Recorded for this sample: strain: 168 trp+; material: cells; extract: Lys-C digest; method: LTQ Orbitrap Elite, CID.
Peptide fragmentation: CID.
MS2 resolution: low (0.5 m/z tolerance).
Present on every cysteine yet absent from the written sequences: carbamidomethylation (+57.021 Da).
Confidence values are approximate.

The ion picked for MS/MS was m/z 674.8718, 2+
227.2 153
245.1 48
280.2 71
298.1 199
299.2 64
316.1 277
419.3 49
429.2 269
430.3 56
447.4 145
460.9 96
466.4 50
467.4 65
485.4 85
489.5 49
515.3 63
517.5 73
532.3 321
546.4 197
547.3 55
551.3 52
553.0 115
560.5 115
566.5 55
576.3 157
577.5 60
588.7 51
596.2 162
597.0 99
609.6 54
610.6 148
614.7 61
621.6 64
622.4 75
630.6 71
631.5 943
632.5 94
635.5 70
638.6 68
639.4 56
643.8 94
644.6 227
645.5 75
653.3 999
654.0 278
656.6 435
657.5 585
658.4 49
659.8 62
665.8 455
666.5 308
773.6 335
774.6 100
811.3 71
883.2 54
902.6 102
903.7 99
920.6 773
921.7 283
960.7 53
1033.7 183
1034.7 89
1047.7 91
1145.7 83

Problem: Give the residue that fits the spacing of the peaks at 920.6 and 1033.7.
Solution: The spacing of 113.1 matches leucine or isoleucine (L/I), whose residue mass is 113.1.

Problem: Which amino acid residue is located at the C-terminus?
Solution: Residue: lysine (K).

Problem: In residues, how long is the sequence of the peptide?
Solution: 12 residues in total.

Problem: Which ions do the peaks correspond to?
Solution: y4 447.4 | y5 +I 560.5 | y7 +VN 773.6 | y8 +F 920.6 | y8^2 460.9 | y9 +I 1033.7 | y9^2 517.5 | y10^2 +A 553.0 | b2 +[Carbamyl]-NS 245.1 | b3 +A 316.1 | b4 +I 429.2 | b5 +F 576.3 | b10 1145.7 | b2-H2O 227.2 | b3-H2O 298.1 | b6-H2O or y6-NH3 657.5 | b8 or y8-H2O 902.6 | p-H2O^2 665.8 | b5 iso1 577.5 | y7 iso1 774.6 | y8 iso1 921.7 | y9 iso1 1034.7

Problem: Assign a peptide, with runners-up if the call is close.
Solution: [Carbamyl]-NSAIFVNISRGK [85%] / anything else [15%]

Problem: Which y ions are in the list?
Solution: y4, y5, y7, y8, y9 and y10.